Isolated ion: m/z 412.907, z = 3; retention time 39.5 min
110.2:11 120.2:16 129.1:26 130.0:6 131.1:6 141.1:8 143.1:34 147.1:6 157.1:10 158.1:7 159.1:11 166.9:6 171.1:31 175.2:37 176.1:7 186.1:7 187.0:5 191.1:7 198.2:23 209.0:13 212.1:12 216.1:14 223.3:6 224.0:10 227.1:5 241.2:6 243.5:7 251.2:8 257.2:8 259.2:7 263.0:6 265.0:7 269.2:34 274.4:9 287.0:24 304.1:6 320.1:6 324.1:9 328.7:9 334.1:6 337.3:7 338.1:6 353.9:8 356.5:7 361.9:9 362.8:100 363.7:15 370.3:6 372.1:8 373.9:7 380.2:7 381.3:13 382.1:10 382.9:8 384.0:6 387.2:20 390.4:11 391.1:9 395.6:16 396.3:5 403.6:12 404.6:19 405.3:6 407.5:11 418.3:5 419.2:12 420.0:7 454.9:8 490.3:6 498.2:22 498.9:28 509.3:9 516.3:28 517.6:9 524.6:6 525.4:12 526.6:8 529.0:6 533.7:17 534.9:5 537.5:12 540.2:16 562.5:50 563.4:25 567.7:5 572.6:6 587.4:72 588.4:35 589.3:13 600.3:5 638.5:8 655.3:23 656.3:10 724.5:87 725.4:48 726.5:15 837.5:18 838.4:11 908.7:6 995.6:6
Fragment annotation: y1 +R (175.2) | y3 +LV (387.2) | y4 +E (516.3) | y5 +A (587.4) | y6 +H (724.5) | y6^2 (362.8) | y7 +L (837.5) | y7^2 (419.2) | y8^2 +A (454.9) | y9 +S (995.6) | y10^2 +A (533.7) | y11^2 +G (562.5) | b2 +IG (171.1) | y1-18 (157.1) | y3-17 (370.3) | a2 (143.1) | H immonium (110.2) | y5 iso1 (588.4) | y6 iso1 (725.4) | y7 iso1 (838.4)
Possible peptides:
  IGASALHAELVR	50%
  LGASALHAELVR	50%
Observed mass: 1235.699 Da

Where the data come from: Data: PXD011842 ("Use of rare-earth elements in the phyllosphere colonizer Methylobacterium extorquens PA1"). The sample originates from Methylorubrum extorquens PA1. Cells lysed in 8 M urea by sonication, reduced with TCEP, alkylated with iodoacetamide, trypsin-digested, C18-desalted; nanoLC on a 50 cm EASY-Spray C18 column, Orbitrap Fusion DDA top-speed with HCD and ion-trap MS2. Recorded for this sample: strain: PA1; material: bacterial cells; setting: in planta (Arabidopsis thaliana phyllosphere). The digest was prepared with trypsin. The measurements used Orbitrap Fusion as the mass spectrometer and HCD for fragmentation. MS2 resolution: low (0.5 m/z tolerance).